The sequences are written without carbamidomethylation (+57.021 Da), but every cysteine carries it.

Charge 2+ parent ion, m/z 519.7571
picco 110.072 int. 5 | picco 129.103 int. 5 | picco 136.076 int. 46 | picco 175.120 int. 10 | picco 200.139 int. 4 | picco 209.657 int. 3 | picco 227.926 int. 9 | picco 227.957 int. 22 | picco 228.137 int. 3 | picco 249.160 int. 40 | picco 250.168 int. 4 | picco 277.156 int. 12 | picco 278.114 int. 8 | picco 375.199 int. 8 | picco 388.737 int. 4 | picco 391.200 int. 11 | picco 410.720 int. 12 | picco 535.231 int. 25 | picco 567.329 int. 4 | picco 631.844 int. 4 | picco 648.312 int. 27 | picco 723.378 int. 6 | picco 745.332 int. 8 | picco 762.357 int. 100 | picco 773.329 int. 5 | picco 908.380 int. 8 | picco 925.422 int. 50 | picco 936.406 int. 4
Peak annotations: 175.120 (y1+); 375.199 (y3+); 535.231 (y4+); 648.312 (y5+); 762.357 (y6+); 925.422 (y7+); 277.156 (b2+); 391.200 (b3+); 745.332 (y6-NH3+); 249.160 (a2+); 200.139 (int. NL-CO); 228.137 (int. NL); 278.114 (int. YN); 136.076 (imm. Y)
Proposed peptide: IYNLCAER [99%]
PTMs: only the fixed ones; Error: +3.1 ppm; Matched intensity: 79%; Bonds covered: 6 of 7; Neutral mass: 1037.500 Da

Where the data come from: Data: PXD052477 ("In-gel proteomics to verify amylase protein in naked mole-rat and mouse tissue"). Species in the dataset: Mus musculus and Heterocephalus glaber. Recorded for this sample: extract: in-gel tryptic digest. The enzyme used for digestion was trypsin. The peptide ions were fragmented by HCD; the mass spectrometer was Orbitrap Exploris 480.